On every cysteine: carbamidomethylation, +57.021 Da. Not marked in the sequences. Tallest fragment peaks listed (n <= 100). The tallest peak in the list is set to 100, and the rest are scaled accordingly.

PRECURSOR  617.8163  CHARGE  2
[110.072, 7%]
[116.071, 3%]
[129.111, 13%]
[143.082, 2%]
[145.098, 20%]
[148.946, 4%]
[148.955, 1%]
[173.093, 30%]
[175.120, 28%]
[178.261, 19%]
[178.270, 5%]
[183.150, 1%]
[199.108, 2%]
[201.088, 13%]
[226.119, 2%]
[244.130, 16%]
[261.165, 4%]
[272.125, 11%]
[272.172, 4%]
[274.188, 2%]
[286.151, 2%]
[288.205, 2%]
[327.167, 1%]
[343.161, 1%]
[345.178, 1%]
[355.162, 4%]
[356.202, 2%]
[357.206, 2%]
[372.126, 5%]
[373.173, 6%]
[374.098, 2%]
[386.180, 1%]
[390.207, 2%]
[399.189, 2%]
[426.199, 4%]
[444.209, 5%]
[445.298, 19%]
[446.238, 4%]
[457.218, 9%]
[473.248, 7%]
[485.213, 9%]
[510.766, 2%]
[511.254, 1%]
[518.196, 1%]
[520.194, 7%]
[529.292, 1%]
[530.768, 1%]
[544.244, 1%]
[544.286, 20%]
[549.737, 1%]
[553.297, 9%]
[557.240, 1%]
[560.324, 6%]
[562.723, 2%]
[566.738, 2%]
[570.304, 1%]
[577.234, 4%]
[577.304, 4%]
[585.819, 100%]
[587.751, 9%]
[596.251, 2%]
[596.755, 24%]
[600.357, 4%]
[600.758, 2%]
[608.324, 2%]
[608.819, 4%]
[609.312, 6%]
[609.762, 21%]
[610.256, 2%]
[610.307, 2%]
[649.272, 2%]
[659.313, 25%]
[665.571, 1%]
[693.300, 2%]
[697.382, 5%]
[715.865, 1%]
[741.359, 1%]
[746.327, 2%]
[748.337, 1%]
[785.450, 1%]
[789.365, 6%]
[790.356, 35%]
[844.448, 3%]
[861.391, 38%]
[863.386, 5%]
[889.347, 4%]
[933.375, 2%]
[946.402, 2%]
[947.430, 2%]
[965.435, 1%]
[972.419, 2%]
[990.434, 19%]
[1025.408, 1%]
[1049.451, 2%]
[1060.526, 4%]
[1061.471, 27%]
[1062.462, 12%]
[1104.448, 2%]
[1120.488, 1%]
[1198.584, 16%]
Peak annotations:
mz,ion
175.120,y(1)
288.205,y(2)
386.180,b(3)
457.218,b(4)
570.304,b(5)
947.430,b(8)
585.819,parent-CH4SO 2+
Best hit: RNDAIM[+15.9949]ETIR
Conf.: good, 90%
Share of listed intensity explained: 19% | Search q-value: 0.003 | Stretches of unproven order: R1-D3, M6-T8

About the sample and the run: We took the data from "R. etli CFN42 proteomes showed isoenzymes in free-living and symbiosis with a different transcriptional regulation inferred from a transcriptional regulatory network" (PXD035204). Origin (species): Rhizobium etli CFN 42. Sample details: strain: CFN42; material: bacteroids from root nodules; setting: symbiosis with Phaseolus vulgaris; time: 18 days post-inoculation. Cleavage enzyme: trypsin. Fragment spectra were generated by HCD and measured on LTQ.